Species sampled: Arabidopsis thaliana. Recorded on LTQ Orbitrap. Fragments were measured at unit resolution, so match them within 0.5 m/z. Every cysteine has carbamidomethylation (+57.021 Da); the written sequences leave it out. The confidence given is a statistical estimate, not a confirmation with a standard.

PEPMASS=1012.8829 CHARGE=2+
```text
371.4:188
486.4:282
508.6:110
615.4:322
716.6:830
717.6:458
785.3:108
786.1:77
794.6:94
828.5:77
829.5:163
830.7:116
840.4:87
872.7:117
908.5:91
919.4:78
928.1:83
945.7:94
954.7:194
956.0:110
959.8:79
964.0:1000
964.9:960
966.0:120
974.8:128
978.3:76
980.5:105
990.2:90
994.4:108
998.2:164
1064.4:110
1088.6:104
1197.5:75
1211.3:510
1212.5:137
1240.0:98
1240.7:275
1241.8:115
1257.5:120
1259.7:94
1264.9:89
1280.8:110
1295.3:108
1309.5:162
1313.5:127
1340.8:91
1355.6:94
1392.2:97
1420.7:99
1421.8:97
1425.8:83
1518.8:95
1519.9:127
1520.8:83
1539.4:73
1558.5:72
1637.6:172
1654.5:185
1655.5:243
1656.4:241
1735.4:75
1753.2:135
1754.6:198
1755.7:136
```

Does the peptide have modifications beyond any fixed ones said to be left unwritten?
Yes - phosphorylation on S7.

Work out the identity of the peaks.
371.4: y3; 486.4: y4; 615.4: y5; 716.6: y6; 829.5: y7; 1240.7: y10; 1355.6: y11; 1518.8: y12; 785.3: b6; 1309.5: b10; 1539.4: b12; 1654.5: b13; 1257.5: y11-H3PO4; 1420.7: y12-H3PO4; 1211.3: b10-H3PO4; 964.0: precursor-H3PO4 2+; 717.6: y6 iso1; 1212.5: b10-H3PO4 iso1; 1241.8: y10 iso1; 1421.8: y12-H3PO4 iso1

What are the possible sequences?
* FDDEYDS(+79.97)DEITEDVPR: 99%

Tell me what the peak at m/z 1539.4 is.
That's b12 at m/z 1539.4, in other words the first 12 residues (FDDEYDSDEITE), charge 1+.

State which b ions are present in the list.
b6, b10, b12 and b13.

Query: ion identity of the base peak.
Identity of m/z 964.0: precursor-H3PO4 2+ - the whole peptide after loss of phosphoric acid.